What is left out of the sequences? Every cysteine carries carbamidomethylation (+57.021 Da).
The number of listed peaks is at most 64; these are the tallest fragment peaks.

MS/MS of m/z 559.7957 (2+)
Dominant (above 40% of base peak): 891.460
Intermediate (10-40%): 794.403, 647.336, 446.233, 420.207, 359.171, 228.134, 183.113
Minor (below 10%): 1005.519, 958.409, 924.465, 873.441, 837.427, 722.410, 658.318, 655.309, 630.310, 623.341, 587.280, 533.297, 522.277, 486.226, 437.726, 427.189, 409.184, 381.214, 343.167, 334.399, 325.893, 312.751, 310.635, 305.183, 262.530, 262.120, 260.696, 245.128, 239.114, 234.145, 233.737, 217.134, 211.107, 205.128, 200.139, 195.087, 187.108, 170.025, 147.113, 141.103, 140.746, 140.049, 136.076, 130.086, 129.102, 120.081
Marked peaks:
147.113 → y1+ +K
234.145 → y2+ +S
305.183 → y3+ +A
420.207 → y4+ +D
533.297 → y5+ +I
647.336 → y6+ +N
794.403 → y7+ +F
891.460 → y8+ +P
446.233 → y8++
228.134 → b2+ +IN
129.102 → y1-H2O+
130.086 → y1-NH3+
630.310 → y6-NH3+
873.441 → y8-H2O+
211.107 → b2-NH3+
200.139 → a2+
217.134 → internal PF-CO
245.128 → internal PF
262.120 → internal FN
359.171 → internal NPF
587.280 → internal PFNID
658.318 → internal PFNIDA
120.081 → immonium F
Proposed peptides:
* INPFNIDASK (confident, 99%)
Theoretical neutral mass: 1117.5768 Da; Precursor error: +0.1 ppm; Matched intensity: 80%; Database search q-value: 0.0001; Precursor neutral mass: 1117.577 Da; Residues the ladder does not order: I1-N2

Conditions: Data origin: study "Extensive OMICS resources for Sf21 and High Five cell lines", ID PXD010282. Organisms in this study: Spodoptera frugiperda and Trichoplusia ni. The sample: strain: High Five; material: cells; extract: tryptic peptides, high pH reversed-phase prefractionated; method: MaxQuant Andromeda peak list, HCD FTMS. The enzyme used for digestion was trypsin. Charge deconvolution was applied to those fragments whose charge was readable.